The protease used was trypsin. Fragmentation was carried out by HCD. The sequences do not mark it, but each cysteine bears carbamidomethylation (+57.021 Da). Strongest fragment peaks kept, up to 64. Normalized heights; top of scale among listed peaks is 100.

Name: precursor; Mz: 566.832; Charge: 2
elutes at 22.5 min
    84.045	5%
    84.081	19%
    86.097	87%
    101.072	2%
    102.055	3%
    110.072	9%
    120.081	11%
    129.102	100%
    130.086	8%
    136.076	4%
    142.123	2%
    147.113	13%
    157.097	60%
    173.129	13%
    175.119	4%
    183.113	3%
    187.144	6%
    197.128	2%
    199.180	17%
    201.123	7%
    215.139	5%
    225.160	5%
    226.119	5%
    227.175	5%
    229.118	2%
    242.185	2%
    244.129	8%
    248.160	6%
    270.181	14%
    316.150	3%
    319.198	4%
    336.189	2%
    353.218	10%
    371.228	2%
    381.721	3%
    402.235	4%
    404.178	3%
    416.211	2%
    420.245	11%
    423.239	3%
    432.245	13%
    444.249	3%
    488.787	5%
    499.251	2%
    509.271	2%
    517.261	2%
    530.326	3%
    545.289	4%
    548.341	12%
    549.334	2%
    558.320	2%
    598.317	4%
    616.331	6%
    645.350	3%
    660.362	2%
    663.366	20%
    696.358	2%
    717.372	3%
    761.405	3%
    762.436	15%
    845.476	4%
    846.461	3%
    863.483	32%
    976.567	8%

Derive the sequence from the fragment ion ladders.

The precursor at m/z 566.832, charge 2+, has a neutral mass of 1131.649 Da.

y ladder (C-terminus first), start = water + proton (19.018):
y1 147.113: +128.095 = K
y2 248.160: +101.047 = T
y3 319.198: +71.038 = A
y4 420.245: +101.047 = T
y5 548.341: +128.096 = K
y6 663.366: +115.025 = D
y7 762.436: +99.070 = V
y8 863.483: +101.047 = T
y9 976.567: +113.084 = L/I
Beyond the last y ion, up to the whole peptide (MH+): 156.09 = possibly R, or G + V (order not shown)

For the b series, read from the N-terminus and start from a proton (1.007):
b? 157.097: +156.090 = possibly R, or G + V (order not shown)
b? 270.181: +113.084 = L/I
b? 371.228: +101.047 = T

Result: [156.090]LTVDKTATK, incomplete where a mass is shown. Any L could be I.

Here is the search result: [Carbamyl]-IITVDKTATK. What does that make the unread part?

The gap of 156.090 is [Carbamyl]-I, calculated 156.090.
Calculated mass 1131.650 Da; observed 1131.649 Da.

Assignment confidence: very strong
Matched peaks:
147.113,y1+
248.160,y2+
319.198,y3+
420.245,y4+
548.341,y5+
663.366,y6+
762.436,y7+
381.721,y7++
863.483,y8+
432.245,y8++
976.567,y9+
488.787,y9++
157.097,b1+
270.181,b2+
371.228,b3+
130.086,y1-NH3+
402.235,y4-H2O+
530.326,y5-H2O+
645.350,y6-H2O+
845.476,y8-H2O+
846.461,y8-NH3+
423.239,y8-H2O++
353.218,b3-H2O+
129.102,a1+
242.185,a2+
558.320,precursor-NH3++
173.129,internal TV-CO
183.113,internal TV-H2O
187.144,internal IT-CO
197.128,internal IT-H2O
201.123,internal TV
215.139,internal IT
244.129,internal DK
316.150,internal TVD
416.211,internal DKTA
84.081,imm. K-NH3
86.097,imm. L/I